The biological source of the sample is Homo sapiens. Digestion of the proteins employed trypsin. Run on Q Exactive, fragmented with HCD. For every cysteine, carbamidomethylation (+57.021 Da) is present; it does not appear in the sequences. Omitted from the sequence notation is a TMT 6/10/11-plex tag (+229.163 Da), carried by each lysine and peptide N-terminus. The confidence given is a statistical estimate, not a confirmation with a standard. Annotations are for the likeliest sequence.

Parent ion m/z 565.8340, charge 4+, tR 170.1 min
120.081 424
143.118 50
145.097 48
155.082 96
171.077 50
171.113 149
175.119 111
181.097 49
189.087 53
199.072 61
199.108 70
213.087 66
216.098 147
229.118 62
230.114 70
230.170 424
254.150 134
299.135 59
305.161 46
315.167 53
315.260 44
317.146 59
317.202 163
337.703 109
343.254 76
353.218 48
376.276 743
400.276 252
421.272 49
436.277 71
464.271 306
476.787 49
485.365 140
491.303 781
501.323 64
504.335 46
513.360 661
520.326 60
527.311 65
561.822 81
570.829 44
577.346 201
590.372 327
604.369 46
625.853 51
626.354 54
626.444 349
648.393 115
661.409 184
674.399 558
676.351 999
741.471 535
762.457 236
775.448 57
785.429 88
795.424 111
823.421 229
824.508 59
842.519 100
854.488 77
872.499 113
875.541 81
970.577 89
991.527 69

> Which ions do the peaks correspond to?
376.276 (y1); 491.303 (y2); 590.372 (y3); 661.409 (y4); 762.457 (y5); 875.541 (y6); 343.254 (b1); 400.276 (b2); 513.360 (b3); 626.444 (b4); 741.471 (b5); 842.519 (b6); 970.577 (b7); 824.508 (b6-H2O); 315.260 (a1); 485.365 (a3); 143.118 (internal-GL-CO); 171.077 (internal-TS-H2O); 171.113 (internal-GL); 189.087 (internal-TS); 216.098 (internal-SQ); 229.118 (internal-LD); 230.114 (internal-TQ); 299.135 (internal-QTS-H2O); 315.167 (internal-SQV); 317.146 (internal-QTS); 230.170 (tag ion)

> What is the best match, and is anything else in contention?
LGLLDTQTSQVLTAVDK - confident

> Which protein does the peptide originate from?
Epiplakin (EPPK1, P58107), residues 1382 to 1398.

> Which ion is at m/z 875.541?
Peak at m/z 875.541, assigned y6: the last 6 residues (LTAVDK), charge 1+.